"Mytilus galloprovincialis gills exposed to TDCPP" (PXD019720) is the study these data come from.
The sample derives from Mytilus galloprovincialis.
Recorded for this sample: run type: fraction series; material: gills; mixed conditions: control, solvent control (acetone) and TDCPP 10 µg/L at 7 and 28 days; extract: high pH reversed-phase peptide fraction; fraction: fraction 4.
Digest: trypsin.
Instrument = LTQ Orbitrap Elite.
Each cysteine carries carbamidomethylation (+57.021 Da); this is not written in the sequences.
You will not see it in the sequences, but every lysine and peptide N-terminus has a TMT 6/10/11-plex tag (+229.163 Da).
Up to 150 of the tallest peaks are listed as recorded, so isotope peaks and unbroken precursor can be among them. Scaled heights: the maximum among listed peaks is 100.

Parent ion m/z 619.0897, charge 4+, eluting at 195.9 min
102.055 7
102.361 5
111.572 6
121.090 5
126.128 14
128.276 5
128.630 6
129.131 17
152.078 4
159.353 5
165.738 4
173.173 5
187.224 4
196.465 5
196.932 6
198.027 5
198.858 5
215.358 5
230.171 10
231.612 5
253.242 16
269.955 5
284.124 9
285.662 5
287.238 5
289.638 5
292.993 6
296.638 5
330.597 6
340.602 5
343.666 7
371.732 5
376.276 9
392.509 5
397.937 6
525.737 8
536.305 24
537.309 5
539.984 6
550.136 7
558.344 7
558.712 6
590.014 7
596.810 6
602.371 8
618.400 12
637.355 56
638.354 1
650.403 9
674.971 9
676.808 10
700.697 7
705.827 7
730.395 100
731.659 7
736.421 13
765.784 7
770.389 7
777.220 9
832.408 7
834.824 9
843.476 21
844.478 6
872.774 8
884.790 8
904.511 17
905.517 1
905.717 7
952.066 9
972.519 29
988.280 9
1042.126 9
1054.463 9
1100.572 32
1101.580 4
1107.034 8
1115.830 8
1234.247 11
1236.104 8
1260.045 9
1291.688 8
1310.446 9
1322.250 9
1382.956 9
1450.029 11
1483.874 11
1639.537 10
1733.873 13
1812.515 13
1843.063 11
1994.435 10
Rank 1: TNLGDIEQLLQDPAVTCK
Certainty: 99%
PTMs: only the fixed ones; Chemical formula: C101[13C]8H183N25[15N]2O35S; Matched intensity: 42%; Backbone bonds with an ion: 10 of 17; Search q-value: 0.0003; Protein match: C-type lectin domain-containing protein (MGAL_10B066371, A0A8B6DQ42); Protein positions: 32-49; Species: Mytilus galloprovincialis; Residues whose order the peaks leave open: T1-L3, G4-D5, L9-D12, P13-A14
Matched peaks: 102.055 = E immonium, 126.128 = reporter, 129.131 = reporter, 230.171 = whole tag, 284.124 = int. DPA, 376.276 = y(1), 536.305 = y(2), 537.309 = y(2) iso1, 558.344 = b(3), 637.355 = y(3), 638.354 = y(3) iso1, 730.395 = b(5), 736.421 = y(4), 843.476 = b(6), 844.478 = b(6) iso1, 904.511 = y(6), 905.517 = y(6) iso1, 972.519 = b(7), 1100.572 = b(8), 1101.580 = b(8) iso1